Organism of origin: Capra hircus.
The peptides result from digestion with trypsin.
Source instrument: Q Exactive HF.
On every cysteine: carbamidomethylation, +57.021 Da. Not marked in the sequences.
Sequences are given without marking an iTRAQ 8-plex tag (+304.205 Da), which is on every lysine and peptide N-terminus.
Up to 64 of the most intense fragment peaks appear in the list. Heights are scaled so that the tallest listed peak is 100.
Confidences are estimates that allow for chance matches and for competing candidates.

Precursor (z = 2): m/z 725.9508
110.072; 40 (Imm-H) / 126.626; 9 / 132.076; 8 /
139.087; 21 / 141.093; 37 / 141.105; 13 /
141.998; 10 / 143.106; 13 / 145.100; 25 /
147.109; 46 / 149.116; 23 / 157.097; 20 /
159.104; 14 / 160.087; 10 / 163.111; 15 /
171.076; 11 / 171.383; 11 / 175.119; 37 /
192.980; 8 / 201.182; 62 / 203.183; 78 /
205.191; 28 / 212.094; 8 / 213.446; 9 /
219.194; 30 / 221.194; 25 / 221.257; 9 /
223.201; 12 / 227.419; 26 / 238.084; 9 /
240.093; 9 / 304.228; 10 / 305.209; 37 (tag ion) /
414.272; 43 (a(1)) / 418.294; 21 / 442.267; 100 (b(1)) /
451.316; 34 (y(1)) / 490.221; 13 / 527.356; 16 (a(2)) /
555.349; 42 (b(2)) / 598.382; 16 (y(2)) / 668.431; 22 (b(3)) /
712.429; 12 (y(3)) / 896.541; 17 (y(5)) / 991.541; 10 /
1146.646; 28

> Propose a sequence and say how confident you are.
HILANFK, 0.95

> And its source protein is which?
Translationally-controlled tumor protein (TPT1, A0A452EK93), residues 124 to 130 (other genes whose proteins hold it: 2).

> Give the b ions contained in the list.
b1, b2 and b3.

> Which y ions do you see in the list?
y1, y2, y3 and y5.

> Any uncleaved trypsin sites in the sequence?
No site was missed.